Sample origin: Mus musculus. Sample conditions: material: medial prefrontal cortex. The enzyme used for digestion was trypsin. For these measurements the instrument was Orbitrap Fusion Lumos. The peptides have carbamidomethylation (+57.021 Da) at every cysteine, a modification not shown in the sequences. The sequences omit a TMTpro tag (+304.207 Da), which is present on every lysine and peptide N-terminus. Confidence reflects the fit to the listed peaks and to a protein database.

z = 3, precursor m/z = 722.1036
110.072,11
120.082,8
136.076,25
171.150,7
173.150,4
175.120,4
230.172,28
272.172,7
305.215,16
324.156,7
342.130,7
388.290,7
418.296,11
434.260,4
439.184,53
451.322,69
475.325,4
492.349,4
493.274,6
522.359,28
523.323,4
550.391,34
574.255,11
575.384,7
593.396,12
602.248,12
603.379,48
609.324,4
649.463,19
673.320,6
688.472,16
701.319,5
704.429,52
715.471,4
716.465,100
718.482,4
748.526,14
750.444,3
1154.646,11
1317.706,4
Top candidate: LGQLPPEDYVVVVK - confident
Molecular formula: C89[13C]14H168N18[15N]4O27
Monoisotopic mass: 2163.2800 Da
Precursor error: +4.1 ppm
Bond coverage: 10 of 13
Organism: Mus musculus
Order not shown by the fragments: P5-D8
Peaks accounted for: y1 451.322, y2 550.391, y3 649.463, y4 748.526, b1 418.296, b2 475.325, b3 603.379, b4 716.465, b8 1154.646, b9 1317.706, a3 575.384, a4 688.472, PPE internal 324.156, PED internal 342.130, PPED internal 439.184, PPEDY internal 602.248, PPEDYV internal 701.319, imm. Y 136.076, intact tag 305.215